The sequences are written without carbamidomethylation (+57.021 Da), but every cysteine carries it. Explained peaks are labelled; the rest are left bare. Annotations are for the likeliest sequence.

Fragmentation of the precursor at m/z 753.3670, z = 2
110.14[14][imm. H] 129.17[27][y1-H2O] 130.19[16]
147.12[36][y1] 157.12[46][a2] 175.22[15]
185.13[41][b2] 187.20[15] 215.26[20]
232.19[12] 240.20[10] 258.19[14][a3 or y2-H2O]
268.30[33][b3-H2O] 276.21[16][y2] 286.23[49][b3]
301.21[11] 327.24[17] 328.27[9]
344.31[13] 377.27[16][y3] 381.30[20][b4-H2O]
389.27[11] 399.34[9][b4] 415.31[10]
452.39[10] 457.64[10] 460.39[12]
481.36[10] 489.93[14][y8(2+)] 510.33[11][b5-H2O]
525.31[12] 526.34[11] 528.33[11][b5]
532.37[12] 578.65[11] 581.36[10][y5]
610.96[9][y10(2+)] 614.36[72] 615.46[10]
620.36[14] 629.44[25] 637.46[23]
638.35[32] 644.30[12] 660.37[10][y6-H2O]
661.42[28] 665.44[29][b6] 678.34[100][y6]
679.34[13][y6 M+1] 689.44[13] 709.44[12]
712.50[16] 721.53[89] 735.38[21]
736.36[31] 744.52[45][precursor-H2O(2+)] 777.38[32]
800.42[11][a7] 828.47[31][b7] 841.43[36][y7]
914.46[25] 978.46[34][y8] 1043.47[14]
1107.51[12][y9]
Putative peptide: ALTLEHYPGM(+15.99)TEK - 0.99
Elemental formula: C66H104N16O22S
Calculated monoisotopic mass: 1504.7232 Da
Mass error: -2.5 ppm
Explained intensity: 49%
Bond coverage: 10 of 12
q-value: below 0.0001
Order taken from the database: A1-L2, G9-M10

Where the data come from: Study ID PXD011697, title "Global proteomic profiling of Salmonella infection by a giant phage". The sample: organism: Salmonella enterica serovar Typhimurium; material: cells; medium: M9CA medium with glucose. Cleavage enzyme: trypsin. Data were collected on Orbitrap Fusion Lumos. MS2 resolution: low (0.5 m/z tolerance).